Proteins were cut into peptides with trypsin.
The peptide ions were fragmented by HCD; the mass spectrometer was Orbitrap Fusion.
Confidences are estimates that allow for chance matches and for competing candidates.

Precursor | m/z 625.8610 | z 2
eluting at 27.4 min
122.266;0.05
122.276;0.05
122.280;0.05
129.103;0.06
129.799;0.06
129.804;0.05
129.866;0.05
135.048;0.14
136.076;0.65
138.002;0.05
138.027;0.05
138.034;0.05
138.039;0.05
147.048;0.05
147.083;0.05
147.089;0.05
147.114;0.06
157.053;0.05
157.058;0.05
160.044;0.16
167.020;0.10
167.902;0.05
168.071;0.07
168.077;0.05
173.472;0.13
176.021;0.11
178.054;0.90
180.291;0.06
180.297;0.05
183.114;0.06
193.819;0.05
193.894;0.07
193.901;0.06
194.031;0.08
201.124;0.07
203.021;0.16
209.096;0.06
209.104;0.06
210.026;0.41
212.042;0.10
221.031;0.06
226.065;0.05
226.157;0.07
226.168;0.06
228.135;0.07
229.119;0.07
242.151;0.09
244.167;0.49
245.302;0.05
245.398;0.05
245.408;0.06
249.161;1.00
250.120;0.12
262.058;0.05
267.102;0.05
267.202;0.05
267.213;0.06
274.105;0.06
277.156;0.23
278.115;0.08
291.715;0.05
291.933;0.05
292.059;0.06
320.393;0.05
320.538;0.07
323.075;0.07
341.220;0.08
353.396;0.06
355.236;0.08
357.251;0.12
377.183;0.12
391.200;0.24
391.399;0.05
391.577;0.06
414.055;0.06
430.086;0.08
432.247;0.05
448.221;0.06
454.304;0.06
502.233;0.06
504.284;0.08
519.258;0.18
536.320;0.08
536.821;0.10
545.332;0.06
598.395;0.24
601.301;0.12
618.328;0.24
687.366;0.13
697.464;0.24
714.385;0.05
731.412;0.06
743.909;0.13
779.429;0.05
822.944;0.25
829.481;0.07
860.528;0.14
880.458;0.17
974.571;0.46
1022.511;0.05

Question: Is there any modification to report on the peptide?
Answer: Modifications to report: none.

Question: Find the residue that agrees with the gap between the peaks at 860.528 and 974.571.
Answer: Gap: 114.043 | Match: asparagine (N) | Residue mass: 114.043

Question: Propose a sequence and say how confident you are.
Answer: YINYVAAVIPK [99%]

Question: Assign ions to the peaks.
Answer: 129.103: y1-H2O, 136.076: Imm-Y, 147.114: y1, 226.157: y2-H2O, 242.151: internal VAA, 244.167: y2, 249.161: a2, 277.156: b2, 341.220: internal VAAV, 355.236: internal AAVI, 357.251: y3, 377.183: internal NYV, 391.200: b3, 448.221: internal NYVA, 598.395: y6, 697.464: y7, 860.528: y8, 974.571: y9

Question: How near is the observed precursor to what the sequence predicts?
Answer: The calculated m/z is 625.8608, so the error is +0.3 ppm.

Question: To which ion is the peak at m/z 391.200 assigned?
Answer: At m/z 391.200 the ion is b3, which denotes the first 3 residues (YIN), charge 1+.

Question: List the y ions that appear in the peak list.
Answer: y1, y2, y3, y6, y7, y8 and y9.